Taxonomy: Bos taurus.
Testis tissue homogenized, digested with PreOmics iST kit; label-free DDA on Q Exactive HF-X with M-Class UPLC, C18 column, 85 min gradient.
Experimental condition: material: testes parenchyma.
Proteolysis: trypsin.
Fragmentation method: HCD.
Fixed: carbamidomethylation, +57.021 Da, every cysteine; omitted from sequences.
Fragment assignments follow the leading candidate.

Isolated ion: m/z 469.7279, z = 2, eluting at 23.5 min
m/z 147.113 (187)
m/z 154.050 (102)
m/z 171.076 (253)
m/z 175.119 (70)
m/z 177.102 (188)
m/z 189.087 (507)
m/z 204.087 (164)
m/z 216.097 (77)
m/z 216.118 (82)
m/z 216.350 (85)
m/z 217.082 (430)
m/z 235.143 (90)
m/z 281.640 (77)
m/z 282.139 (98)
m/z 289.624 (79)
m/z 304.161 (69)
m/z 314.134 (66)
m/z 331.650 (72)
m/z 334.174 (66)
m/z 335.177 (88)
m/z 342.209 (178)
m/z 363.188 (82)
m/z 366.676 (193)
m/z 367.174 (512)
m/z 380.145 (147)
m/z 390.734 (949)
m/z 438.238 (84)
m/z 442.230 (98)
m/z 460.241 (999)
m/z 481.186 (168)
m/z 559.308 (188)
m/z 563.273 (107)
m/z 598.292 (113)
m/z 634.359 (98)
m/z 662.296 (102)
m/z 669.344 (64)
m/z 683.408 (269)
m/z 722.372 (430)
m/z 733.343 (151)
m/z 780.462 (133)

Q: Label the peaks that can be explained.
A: 147.113 is y1 | 189.087 is a2 | 217.082 is b2 | 314.134 is internal-PSE | 363.188 is y3 | 380.145 is b3 | 442.230 is y4-H2O | 460.241 is y4 | 559.308 is y5 | 722.372 is y6

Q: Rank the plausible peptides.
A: {"SEYVPSEK": 0.99}

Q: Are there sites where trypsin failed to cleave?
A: The peptide contains none.

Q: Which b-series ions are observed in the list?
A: b2 and b3.

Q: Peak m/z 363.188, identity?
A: The m/z 363.188 peak is y3, meaning the last 3 residues (SEK), charge 1+.

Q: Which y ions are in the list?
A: y1, y3, y4, y5 and y6.